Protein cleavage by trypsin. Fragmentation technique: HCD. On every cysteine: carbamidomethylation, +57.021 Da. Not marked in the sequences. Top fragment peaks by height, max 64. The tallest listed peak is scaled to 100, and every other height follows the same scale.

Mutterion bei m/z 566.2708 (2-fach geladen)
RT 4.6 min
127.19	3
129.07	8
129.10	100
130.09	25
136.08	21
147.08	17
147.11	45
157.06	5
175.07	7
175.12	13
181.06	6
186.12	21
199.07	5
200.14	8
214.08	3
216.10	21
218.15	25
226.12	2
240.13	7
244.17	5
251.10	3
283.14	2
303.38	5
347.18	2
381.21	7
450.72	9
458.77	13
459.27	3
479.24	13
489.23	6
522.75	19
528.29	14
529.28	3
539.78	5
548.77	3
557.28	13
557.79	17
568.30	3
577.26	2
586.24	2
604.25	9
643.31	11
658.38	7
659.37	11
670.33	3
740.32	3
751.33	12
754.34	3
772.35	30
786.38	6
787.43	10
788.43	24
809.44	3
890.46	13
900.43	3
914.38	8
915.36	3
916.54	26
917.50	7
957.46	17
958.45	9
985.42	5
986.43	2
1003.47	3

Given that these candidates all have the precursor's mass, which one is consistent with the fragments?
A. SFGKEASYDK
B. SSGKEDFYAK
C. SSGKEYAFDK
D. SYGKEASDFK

B, namely SSGKEDFYAK. How many b and y ions does each candidate match? 3 for A, 17 for B, 11 for C and 5 for D.

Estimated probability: 0.99
Peak identities: y1 at 147.11 | y2 at 218.15 | y3 at 381.21 | y4 at 528.29 | y5 at 643.31 | y6 at 772.35 | y7 at 900.43 | y7^2 at 450.72 | y8 at 957.46 | y8^2 at 479.24 | y9^2 at 522.75 | b2 at 175.07 | b5 at 489.23 | b6 at 604.25 | b7 at 751.33 | b8 at 914.38 | b9 at 985.42 | y1-18 at 129.10 | y1-17 at 130.09 | y2-18 at 200.14 | y6-18 at 754.34 | b2-18 at 157.06 | b3-18 at 214.08 | b6-18 at 586.24 | a2 at 147.08 | internal GK at 186.12 | immonium Y at 136.08